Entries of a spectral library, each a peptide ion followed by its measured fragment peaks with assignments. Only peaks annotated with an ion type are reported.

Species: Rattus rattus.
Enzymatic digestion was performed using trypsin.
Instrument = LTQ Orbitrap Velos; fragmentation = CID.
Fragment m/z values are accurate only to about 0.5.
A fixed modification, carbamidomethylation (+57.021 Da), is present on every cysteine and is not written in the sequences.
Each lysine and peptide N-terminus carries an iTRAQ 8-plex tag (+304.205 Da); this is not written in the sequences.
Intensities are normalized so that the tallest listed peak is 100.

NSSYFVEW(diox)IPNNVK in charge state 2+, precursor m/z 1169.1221
[419.26 7.8] = b1
[451.32 25.9] = y1
[506.28 4.2] = b2
[550.36 7.0] = y2
[575.28 4.3] = b3-H2O
[593.37 6.5] = b3
[664.56 4.4] = y3
[728.44 6.7] = a4
[738.45 8.2] = b4-H2O
[756.46 20.5] = b4
[757.50 5.1] = b4 isotope
[858.57 13.2] = y5-NH3
[875.61 100.0] = y5
[876.55 33.1] = y5 isotope
[903.51 33.5] = b5
[904.62 9.3] = b5 isotope
[988.68 12.1] = y6
[989.72 6.8] = y6 isotope
[1002.53 40.4] = b6
[1003.58 16.3] = b6 isotope
[1131.58 31.7] = b7
[1132.61 18.4] = b7 isotope
[1189.63 10.5] = y7-NH3
[1190.64 5.8] = y7-NH3 isotope
[1206.66 7.2] = y7
[1207.69 6.7] = y7 isotope
[1332.59 4.2] = b8-NH3
[1335.68 19.7] = y8
[1336.77 14.6] = y8 isotope
[1349.60 44.5] = b8
[1350.62 39.4] = b8 isotope
[1417.75 4.9] = y9-NH3
[1434.81 25.3] = y9
[1435.84 16.0] = y9 isotope
[1444.71 5.0] = b9-H2O
[1445.75 11.0] = b9-NH3
[1462.69 78.3] = b9
[1463.67 68.4] = b9 isotope
[1581.78 11.5] = y10
[1582.85 11.0] = y10 isotope
[1673.74 5.7] = b11
[1674.82 5.1] = b11 isotope
[1744.91 7.3] = y11
[1745.89 4.6] = y11 isotope
[1787.86 5.2] = b12
[1788.91 5.5] = b12 isotope
[1832.01 6.0] = y12
[1833.02 4.1] = y12 isotope
[1886.97 18.6] = b13
[1888.05 17.2] = b13 isotope
[1918.89 4.9] = y13
Probability correct: 90%